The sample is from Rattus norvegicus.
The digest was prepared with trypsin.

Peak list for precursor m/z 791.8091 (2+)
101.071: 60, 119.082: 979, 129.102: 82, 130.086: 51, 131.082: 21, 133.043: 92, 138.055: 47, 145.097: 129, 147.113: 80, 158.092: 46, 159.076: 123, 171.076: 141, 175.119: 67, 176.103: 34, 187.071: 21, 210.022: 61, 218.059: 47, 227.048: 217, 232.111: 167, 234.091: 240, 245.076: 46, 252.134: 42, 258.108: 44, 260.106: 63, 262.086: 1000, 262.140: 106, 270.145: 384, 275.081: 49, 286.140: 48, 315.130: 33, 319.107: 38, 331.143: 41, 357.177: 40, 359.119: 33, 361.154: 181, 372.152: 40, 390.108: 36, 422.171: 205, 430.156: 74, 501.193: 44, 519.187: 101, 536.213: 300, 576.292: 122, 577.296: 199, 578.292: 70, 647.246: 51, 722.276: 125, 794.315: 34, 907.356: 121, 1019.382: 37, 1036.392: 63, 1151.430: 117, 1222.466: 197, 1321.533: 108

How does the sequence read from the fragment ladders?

The precursor's neutral mass is 1581.604 Da, given m/z 791.8091 and charge 2+.

The y ions, taken from the C-terminus, build up from water plus a proton (19.018):
y1 147.113: +128.095 = K
y2 262.140: +115.027 = D
y3 422.171: +160.031 = C(+57.02)
y4 536.213: +114.042 = N
y5 722.276: +186.063 = E(+57.02)
y7 907.356: +185.080 = a gap that fits A + N, or G + Q (order open)
y8 1036.392: +129.036 = E
y9 1151.430: +115.038 = D
y10 1222.466: +71.036 = A
y11 1321.533: +99.067 = V
Remaining mass between the last y ion and MH+: 261.08 = a gap that fits C(+57.02) + T, or M(+15.99) + N (order open)

b series | from N-terminus | start H+ (1.007):
b2 262.086: +261.079 = a gap that fits C(+57.02) + T, or M(+15.99) + N (order open)
b3 361.154: +99.068 = V

What the steps support is {261.079}VADE{185.080}E(cam)NC(cam)DK; they leave the rest open.

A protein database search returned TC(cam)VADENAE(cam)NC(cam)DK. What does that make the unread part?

261.079 = TC(cam) (calculated 261.078)
185.080 = NA (calculated 185.080)
Its calculated mass is 1581.604 Da, and the precursor gives 1581.604.

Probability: 90%
Peak assignments:
129.102	y(1)-H2O
130.086	y(1)-NH3
133.043	imm C(cam)
147.113	y(1)
159.076	int AD-CO
187.071	int AD
232.111	int C(cam)V-CO
234.091	a(2)
245.076	int DE
258.108	int AE(cam)
260.106	int C(cam)V
262.086	b(2)
262.140	y(2)
275.081	int NC(cam)
286.140	int VAD
315.130	int ENA
331.143	int C(cam)VA
359.119	int DEN
361.154	b(3)
372.152	int NAE(cam)
390.108	int NC(cam)D
422.171	y(3)
430.156	int ADEN
501.193	int ENAE(cam)
519.187	y(4)-NH3
536.213	y(4)
722.276	y(5)
907.356	y(7)
1019.382	y(8)-NH3
1036.392	y(8)
1151.430	y(9)
1222.466	y(10)
1321.533	y(11)